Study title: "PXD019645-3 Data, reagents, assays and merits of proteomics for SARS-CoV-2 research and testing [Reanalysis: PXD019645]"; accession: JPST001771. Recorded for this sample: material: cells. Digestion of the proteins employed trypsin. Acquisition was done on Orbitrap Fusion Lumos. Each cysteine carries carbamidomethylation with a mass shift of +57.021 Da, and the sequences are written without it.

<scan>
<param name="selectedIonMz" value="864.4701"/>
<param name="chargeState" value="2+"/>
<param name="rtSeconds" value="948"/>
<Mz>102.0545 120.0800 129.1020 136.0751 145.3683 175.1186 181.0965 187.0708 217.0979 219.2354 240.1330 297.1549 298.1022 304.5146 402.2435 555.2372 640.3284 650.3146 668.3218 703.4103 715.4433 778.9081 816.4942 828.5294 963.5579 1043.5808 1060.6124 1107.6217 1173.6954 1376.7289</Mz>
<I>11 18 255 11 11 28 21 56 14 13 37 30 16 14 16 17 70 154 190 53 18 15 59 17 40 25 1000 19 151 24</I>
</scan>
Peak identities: y1 (175.1186), y7 (703.4103), y8 (816.4942), y9 (963.5579), y10 (1060.6124), y11 (1173.6954), b3 (298.1022), b5 (555.2372), b6 (668.3218), y10-NH3 (1043.5808), b6-H2O (650.3146), a6 (640.3284), EG internal (187.0708), immonium E (102.0545), immonium F (120.0800)
Peptide matches:
* [Gln->pyro-Glu]-QEGEKLPFLGLALSSR [very likely, 90%]
PTMs: cyclisation to pyroglutamate on the N-terminus | Share of listed intensity explained: 79% | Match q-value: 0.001 | Neutral mass: 1726.926 Da | Order not fixed by the main ion series: Q1-G3, E4-K5, G10-S15